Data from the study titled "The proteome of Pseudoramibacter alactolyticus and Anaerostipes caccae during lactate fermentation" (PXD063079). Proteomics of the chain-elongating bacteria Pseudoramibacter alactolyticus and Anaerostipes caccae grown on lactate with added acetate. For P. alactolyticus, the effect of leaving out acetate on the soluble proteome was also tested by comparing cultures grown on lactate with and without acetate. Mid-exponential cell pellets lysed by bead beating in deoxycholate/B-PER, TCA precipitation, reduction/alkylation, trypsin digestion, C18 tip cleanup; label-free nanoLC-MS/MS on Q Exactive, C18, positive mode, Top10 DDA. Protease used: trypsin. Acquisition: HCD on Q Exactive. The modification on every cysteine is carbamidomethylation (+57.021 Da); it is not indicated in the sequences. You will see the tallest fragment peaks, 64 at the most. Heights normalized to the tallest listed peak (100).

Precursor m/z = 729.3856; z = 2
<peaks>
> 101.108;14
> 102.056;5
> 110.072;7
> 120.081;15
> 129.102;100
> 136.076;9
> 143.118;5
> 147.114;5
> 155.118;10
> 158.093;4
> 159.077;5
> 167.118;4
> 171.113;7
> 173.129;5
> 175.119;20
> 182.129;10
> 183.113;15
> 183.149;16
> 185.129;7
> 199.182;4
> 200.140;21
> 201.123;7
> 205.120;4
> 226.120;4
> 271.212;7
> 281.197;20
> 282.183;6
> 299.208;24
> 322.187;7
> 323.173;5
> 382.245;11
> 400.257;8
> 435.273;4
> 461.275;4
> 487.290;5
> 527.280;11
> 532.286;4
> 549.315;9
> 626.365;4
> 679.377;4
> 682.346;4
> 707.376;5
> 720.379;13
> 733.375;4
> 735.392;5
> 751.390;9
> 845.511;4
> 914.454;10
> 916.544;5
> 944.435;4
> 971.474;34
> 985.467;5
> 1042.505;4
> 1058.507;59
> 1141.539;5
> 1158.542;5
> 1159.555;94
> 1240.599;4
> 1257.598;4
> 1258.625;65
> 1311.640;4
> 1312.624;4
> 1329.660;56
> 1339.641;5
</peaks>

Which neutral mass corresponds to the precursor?
1456.757 Da [(m/z − 1.00728) × 2].

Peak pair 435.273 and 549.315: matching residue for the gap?
Measured gap 114.042 versus residue mass 114.043: a match to asparagine (N).

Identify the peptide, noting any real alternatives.
#1 KAVTSGYW(ox)NLFR (confidence 90%)

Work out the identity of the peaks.
1159.555	y9
1258.625	y10
1058.507	y8
1329.660	y11
971.474	y7
299.208	b3
200.140	b2
281.197	b3-H2O
175.119	y1
183.113	b2-NH3
120.081	Imm-F
101.108	a1
720.379	precursor-H2O^2+
382.245	b4-H2O
527.280	b6-NH3
182.129	b2-H2O
914.454	y6
751.390	y5
549.315	y4
136.076	Imm-Y
400.257	b4
171.113	AV internal
271.212	a3
322.187	y2
201.123	VT internal
282.183	b3-NH3
143.118	AV-CO internal
1141.539	y9-H2O
707.376	b7
173.129	VT-CO internal
487.290	b5
1312.624	y11-NH3
435.273	y3
679.377	a7
158.093	y1-NH3
1311.640	y11-H2O
532.286	y4-NH3